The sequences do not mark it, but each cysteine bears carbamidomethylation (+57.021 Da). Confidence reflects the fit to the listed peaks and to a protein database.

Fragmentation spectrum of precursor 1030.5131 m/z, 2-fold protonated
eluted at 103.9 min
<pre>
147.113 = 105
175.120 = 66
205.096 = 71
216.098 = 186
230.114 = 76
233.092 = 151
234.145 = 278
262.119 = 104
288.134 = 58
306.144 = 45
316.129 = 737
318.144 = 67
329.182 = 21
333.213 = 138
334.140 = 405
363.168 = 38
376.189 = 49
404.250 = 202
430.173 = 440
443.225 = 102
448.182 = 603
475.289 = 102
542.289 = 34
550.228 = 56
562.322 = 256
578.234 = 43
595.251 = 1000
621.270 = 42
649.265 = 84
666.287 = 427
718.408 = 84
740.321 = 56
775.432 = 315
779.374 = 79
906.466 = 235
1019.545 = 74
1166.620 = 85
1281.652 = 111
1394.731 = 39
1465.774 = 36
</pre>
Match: (fo)-GFTNFALDFLMGGVSAAVSK
Conf.: highly likely, 90%
Elemental formula: C94H142N22O28S; Theoretical neutral mass: 2059.0085 Da; Intensity explained: 93%; Neutral mass: 2059.012 Da
Identified fragments: 147.113 y1+, 205.096 a2+, 216.098 int. TN, 230.114 int. SAA, 233.092 b2+, 234.145 y2+, 262.119 int. NF, 306.144 a3+, 316.129 b3-H2O+, 329.182 int. VSAA, 333.213 y3+, 334.140 b3+, 363.168 int. FTN, 376.189 int. LDF, 404.250 y4+, 430.173 b4-H2O+, 448.182 b4+, 475.289 y5+, 562.322 y6+, 595.251 b5+, 649.265 b6-NH3+, 666.287 b6+, 718.408 y8+, 775.432 y9+, 779.374 b7+, 906.466 y10+, 1019.545 y11+, 1166.620 y12+, 1281.652 y13+, 1394.731 y14+, 1465.774 y15+

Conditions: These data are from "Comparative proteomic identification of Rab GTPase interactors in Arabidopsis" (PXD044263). Sample: Arabidopsis thaliana. Sample details: strain: Col-0; material: roots; treatment: naphthyl acetic acid; dose: 5 µM; time: 3 days after treatment (17 days growth); medium: 0.3x Murashige and Skoog, 1% sucrose, liquid; extract: anti-GFP co-immunoprecipitation of crosslinked microsomes. The proteins underwent trypsin digestion. Mass spectrometer: Q Exactive.